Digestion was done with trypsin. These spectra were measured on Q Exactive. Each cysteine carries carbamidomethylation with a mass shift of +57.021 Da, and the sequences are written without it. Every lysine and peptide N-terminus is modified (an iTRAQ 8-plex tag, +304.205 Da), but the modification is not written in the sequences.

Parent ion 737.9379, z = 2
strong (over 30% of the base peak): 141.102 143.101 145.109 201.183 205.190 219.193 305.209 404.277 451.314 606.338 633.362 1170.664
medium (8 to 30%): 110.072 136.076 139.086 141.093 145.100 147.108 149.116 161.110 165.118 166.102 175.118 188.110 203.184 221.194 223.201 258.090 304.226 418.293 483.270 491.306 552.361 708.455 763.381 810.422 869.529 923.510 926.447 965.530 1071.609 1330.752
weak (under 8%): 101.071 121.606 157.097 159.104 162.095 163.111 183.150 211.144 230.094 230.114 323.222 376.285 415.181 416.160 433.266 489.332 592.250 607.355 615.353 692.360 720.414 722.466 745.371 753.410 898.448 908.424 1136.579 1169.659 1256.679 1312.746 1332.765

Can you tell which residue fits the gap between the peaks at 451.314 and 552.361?
Observed 101.047, residue mass 101.048, matched to threonine (T).

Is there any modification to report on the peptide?
No reportable modification.

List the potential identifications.
VSDFGLTK (confidence 99%)

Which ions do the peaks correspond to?
305.209 is cleaved tag, 376.285 is a1, 404.277 is b1, 451.314 is y1, 491.306 is b2, 552.361 is y2, 606.338 is b3, 722.466 is y4, 753.410 is b4, 810.422 is b5, 869.529 is y5, 923.510 is b6, 1071.609 is y7

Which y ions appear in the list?
y1, y2, y4, y5 and y7.

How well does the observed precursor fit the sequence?
Theoretical m/z 737.9399; mass error -2.7 ppm.

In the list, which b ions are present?
b1, b2, b3, b4, b5 and b6.

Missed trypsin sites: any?
No site was missed.